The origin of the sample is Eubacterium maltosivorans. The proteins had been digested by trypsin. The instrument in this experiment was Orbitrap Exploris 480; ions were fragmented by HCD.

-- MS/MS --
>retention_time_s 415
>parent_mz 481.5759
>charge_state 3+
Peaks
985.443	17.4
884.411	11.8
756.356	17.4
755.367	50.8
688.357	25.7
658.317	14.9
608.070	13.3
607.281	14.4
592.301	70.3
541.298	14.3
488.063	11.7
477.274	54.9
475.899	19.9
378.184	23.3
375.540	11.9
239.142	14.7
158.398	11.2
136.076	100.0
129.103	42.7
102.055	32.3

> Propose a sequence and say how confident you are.
KTDLTEYDSSRK (prob. 99%)

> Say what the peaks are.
{"imm(E)": 102.055, "y1-H2O": 129.103, "imm(Y)": 136.076, "y4^2": 239.142, "y6^2": 378.184, "prec-NH3^3": 475.899, "y4": 477.274, "b5-H2O": 541.298, "y5": 592.301, "y10^2": 607.281, "b6": 688.357, "y6": 755.367, "y7": 884.411, "y8": 985.443}

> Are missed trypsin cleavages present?
Cleavage did not occur after K1 and R11; the total is 2.

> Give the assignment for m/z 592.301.
Identity of m/z 592.301: y5 - the last 5 residues (DSSRK), charge 1+.

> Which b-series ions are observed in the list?
b6.

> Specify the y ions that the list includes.
y4, y5, y6, y7, y8 and y10.